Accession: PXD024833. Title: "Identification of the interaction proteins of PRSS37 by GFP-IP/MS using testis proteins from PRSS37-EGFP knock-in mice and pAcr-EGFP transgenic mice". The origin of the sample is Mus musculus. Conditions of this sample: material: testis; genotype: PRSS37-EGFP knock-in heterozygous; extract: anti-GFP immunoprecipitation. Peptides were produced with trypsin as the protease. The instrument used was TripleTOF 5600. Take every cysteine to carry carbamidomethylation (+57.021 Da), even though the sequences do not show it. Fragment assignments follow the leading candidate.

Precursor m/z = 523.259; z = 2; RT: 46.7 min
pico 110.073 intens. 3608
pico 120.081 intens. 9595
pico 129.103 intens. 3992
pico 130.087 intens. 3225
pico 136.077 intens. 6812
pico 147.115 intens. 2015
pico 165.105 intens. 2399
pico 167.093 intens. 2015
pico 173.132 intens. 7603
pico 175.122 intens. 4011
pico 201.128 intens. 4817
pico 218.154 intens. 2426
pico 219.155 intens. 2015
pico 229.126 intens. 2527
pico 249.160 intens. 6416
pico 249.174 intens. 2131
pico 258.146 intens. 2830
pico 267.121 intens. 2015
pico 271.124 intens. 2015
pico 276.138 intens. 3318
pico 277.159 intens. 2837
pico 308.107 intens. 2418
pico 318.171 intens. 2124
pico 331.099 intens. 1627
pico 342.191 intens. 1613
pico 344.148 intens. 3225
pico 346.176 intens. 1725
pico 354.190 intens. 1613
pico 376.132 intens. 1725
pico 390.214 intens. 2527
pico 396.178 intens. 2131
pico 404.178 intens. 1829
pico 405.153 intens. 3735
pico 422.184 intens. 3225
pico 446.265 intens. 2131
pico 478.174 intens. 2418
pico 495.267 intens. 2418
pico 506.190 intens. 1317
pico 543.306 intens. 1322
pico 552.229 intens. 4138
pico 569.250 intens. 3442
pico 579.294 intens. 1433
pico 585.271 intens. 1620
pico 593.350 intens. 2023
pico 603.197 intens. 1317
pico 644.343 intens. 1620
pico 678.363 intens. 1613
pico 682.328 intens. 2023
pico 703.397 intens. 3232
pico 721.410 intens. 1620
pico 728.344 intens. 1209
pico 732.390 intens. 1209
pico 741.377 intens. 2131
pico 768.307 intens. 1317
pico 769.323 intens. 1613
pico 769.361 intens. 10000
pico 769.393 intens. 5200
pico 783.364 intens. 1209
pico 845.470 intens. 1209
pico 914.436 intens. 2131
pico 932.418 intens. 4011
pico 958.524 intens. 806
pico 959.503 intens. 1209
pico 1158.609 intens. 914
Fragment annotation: y1 +R 175.122, y3 +CS 422.184, y4 +F 569.250, y5 +L 682.328, y6 +S 769.361, y7 +Y 932.418, b2 +LY 277.159, y3-H2O 404.178, y3-NH3 405.153, y4-NH3 552.229, y7-H2O 914.436, b3-H2O 346.176, a2 249.160, imm F 120.081, imm Y 136.077
Candidate peptides: {"LYSLFCSR": 0.99}
Mods: only the fixed ones | Elemental formula: C47H72N12O13S | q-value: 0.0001 | Protein's organism: Mus musculus | Observed mass: 1044.503 Da | Order taken from the database: C6-S7